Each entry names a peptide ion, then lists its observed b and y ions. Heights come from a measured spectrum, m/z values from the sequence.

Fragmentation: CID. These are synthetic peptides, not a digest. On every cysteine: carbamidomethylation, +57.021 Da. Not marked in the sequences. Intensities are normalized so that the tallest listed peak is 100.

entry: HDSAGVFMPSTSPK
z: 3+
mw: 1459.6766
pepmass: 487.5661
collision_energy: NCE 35
mass_to_charge: [147.113, 166.102, 244.166, 253.093, 260.142, 284.130, 308.669, 331.198, 340.125, 357.664, 374.189, 411.162, 423.184, 432.245, 447.723, 468.184, 471.711, 497.257, 515.227, 519.277, 525.768, 561.287, 565.750, 567.252, 604.803, 609.266, 616.330, 657.793, 662.316, 714.321, 747.371, 845.361, 894.439]
intensity: [2, 1, 7, 2, 3, 7, 38, 6, 5, 20, 31, 5, 81, 6, 36, 62, 17, 3, 7, 3, 3, 5, 8, 28, 3, 28, 100, 8, 5, 59, 30, 17, 6]
ann: ["y1", "y3++", "y2", "b2", "y5++", "b6++", "y6++", "y3", "b3", "b7++", "y7++", "b4", "b8++", "y4", "y8++", "b5", "b9++", "y9++", "b10++", "y5", "y10++", "y11++", "b11++", "b6", "y12++", "b12++", "y6", "b13++", "y13++", "b7", "y7", "b8", "y8"]

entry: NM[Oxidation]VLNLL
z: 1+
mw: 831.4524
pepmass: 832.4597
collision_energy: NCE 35
mass_to_charge: [262.086, 361.154, 472.313, 474.238, 571.381, 588.281, 701.365, 718.417]
intensity: [4, 12, 2, 14, 14, 14, 100, 1]
ann: ["b2", "b3", "y4", "b4", "y5", "b5", "b6", "y6"]

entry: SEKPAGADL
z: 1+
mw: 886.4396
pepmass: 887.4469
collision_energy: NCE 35
mass_to_charge: [442.230, 513.267, 543.277, 570.288, 641.325, 671.372, 756.352]
intensity: [2, 6, 100, 3, 19, 30, 39]
ann: ["b4", "b5", "y6", "b6", "b7", "y7", "b8"]

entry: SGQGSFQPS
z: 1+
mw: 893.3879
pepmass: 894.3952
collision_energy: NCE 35
mass_to_charge: [331.161, 417.173, 478.230, 564.241, 622.283, 692.300, 750.342, 789.353]
intensity: [6, 3, 1, 9, 3, 100, 5, 5]
ann: ["y3", "b5", "y4", "b6", "y6", "b7", "y7", "b8"]

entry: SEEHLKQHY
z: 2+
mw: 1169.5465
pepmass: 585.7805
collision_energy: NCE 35
mass_to_charge: [217.082, 319.140, 346.124, 362.685, 413.222, 447.199, 477.743, 483.183, 495.244, 542.265, 575.294, 596.267, 688.378, 724.362, 825.437, 852.421, 954.479, 989.480]
intensity: [3, 12, 1, 1, 13, 5, 30, 10, 100, 2, 18, 19, 16, 6, 7, 6, 2, 3]
ann: ["b2", "y2", "b3", "b6++", "y6++", "y3", "y7++", "b4", "b8++", "y8++", "y4", "b5", "y5", "b6", "y6", "b7", "y7", "b8"]

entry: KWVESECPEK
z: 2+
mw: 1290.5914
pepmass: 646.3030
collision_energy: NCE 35
mass_to_charge: [276.155, 315.182, 373.208, 414.250, 533.239, 543.293, 573.250, 582.255, 630.325, 662.281, 749.313, 759.367, 878.356, 919.398, 977.424, 1016.451, 1145.493, 1163.504]
intensity: [2, 6, 17, 9, 27, 7, 2, 9, 4, 5, 34, 13, 50, 17, 87, 1, 14, 100]
ann: ["y2", "b2", "y3", "b3", "y4", "b4", "b9++", "y9++", "b5", "y5", "y6", "b6", "y7", "b7", "y8", "b8", "b9", "y9"]

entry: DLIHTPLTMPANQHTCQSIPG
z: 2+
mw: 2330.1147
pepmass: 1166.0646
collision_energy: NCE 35
mass_to_charge: [479.261, 580.309, 790.446, 891.493, 899.404, 979.964, 995.467, 1022.534, 1023.480, 1052.009, 1080.022, 1108.551, 1119.587, 1128.549, 1141.505, 1304.667, 1309.595, 1432.725, 1440.636, 1541.683, 1569.784, 1751.820]
intensity: [2, 11, 3, 5, 2, 14, 5, 14, 24, 2, 100, 13, 10, 6, 2, 2, 13, 3, 2, 3, 3, 8]
ann: ["b4", "b5", "b7", "b8", "y8", "b17++", "y18++", "b9", "b18++", "y19++", "b19++", "y20++", "b10", "b20++", "y10", "b12", "y12", "b13", "y13", "y14", "b14", "y16"]

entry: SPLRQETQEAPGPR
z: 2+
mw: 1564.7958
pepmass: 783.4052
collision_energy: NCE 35
mass_to_charge: [272.172, 298.176, 329.193, 426.246, 454.277, 470.746, 497.283, 582.336, 626.326, 634.821, 691.363, 696.349, 711.378, 739.889, 754.384, 812.426, 855.432, 940.485, 984.474, 1069.527, 1112.533, 1140.564, 1294.639, 1391.691]
intensity: [3, 2, 3, 31, 12, 1, 98, 4, 13, 13, 9, 2, 26, 4, 9, 4, 42, 8, 16, 100, 36, 52, 6, 3]
ann: ["y2", "b3", "y3", "y4", "b4", "b8++", "y5", "b5", "y6", "y11++", "y12++", "b13++", "b6", "y13++", "y7", "b7", "y8", "b8", "y9", "b9", "y10", "b10", "b12", "b13"]

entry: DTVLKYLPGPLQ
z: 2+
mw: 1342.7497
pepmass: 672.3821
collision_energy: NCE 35
mass_to_charge: [316.150, 357.213, 414.235, 429.234, 494.279, 511.287, 542.805, 557.329, 564.345, 599.348, 614.869, 624.372, 720.393, 787.435, 833.477, 915.530, 930.529, 987.551, 1028.614, 1197.688]
intensity: [6, 3, 3, 10, 21, 100, 4, 4, 2, 5, 1, 7, 7, 10, 95, 10, 4, 7, 9, 8]
ann: ["b3", "y3", "y4", "b4", "b9++", "y5", "b10++", "b5", "y10++", "b11++", "y11++", "y6", "b6", "y7", "b7", "y8", "b8", "b9", "y9", "b11"]